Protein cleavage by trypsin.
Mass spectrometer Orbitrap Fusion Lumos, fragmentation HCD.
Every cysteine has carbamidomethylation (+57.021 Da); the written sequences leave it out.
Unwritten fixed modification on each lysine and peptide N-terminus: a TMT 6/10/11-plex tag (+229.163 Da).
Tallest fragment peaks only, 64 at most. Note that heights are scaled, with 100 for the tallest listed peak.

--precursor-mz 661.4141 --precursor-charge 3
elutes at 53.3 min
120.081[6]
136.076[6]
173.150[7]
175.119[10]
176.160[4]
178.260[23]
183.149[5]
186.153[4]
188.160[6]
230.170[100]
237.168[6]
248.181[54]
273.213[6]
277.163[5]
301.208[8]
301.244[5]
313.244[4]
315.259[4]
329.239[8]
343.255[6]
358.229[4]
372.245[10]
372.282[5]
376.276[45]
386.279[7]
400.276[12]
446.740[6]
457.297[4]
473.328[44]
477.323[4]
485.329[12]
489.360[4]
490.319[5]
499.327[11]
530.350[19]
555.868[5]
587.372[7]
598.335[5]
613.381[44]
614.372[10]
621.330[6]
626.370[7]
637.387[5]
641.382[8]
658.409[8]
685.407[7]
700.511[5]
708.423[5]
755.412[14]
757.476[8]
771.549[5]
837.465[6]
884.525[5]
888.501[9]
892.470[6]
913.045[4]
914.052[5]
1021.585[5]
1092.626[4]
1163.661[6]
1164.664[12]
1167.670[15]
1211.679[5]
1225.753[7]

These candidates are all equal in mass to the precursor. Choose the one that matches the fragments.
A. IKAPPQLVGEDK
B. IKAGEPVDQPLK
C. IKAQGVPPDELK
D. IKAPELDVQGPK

D, IKAPELDVQGPK. Matching the b and y ions to the spectrum gives 6 for A, 7 for B, 7 for C and 15 for D.

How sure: high, 99%
Fragment assignments: 376.276 [y1]; 473.328 [y2]; 237.168 [y2^2]; 530.350 [y3]; 658.409 [y4]; 757.476 [y5]; 1211.679 [y9]; 343.255 [b1]; 700.511 [b2]; 771.549 [b3]; 386.279 [b3^2]; 499.327 [b5^2]; 555.868 [b6^2]; 1225.753 [b7]; 613.381 [b7^2]; 641.382 [y4-NH3]; 490.319 [b5-H2O^2]; 315.259 [a1]; 230.170 [intact tag]